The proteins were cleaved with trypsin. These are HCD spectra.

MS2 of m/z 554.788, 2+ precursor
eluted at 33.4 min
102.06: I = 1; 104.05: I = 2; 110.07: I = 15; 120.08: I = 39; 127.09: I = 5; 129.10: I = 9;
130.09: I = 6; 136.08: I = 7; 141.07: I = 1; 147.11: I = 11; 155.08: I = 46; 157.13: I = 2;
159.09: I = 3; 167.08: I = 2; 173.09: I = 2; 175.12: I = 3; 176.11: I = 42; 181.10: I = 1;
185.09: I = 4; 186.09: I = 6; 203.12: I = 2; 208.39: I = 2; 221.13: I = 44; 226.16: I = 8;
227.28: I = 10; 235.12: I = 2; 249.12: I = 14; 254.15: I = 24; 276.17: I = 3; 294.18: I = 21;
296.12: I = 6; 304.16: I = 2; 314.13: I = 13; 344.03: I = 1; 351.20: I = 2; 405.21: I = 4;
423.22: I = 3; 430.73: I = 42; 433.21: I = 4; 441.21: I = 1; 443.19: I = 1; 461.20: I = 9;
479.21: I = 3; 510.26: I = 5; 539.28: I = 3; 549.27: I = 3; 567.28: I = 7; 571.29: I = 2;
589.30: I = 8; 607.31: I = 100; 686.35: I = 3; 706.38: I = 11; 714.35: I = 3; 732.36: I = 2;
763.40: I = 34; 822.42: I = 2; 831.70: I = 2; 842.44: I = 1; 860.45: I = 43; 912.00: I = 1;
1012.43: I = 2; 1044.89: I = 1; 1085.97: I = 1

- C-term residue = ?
  K, that is, lysine.

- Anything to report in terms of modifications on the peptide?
  No, there is none to report.

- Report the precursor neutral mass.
  The expression (m/z − 1.00728) × 2 evaluates to 1107.561 Da.

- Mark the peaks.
  m/z 102.06: imm(E)
m/z 120.08: imm(F)
m/z 127.09: internal PG-CO
m/z 129.10: y(1)-H2O
m/z 130.09: y(1)-NH3
m/z 147.11: y(1)
m/z 155.08: internal PG
m/z 167.08: internal PS-H2O
m/z 185.09: internal PS
m/z 221.13: a(2)
m/z 249.12: b(2)
m/z 254.15: internal PGV
m/z 276.17: y(2)-H2O
m/z 294.18: y(2)
m/z 296.12: internal PSE-H2O
m/z 304.16: y(5)²⁺
m/z 314.13: internal PSE
m/z 351.20: internal PGVP
m/z 405.21: y(3)-H2O
m/z 423.22: y(3)
m/z 430.73: y(8)²⁺
m/z 461.20: internal PSEF
m/z 510.26: y(4)
m/z 567.28: internal PGVPSE
m/z 589.30: y(5)-H2O
m/z 607.31: y(5)
m/z 686.35: b(7)
m/z 706.38: y(6)
m/z 763.40: y(7)
m/z 842.44: y(8)-H2O
m/z 860.45: y(8)

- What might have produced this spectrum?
    FTPGVPSEFK: 99%

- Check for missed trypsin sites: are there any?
  Missed sites: 0.

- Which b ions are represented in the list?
  b2 and b7.

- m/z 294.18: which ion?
  m/z 294.18 corresponds to y(2), i.e. the last 2 residues (FK), charge 1+.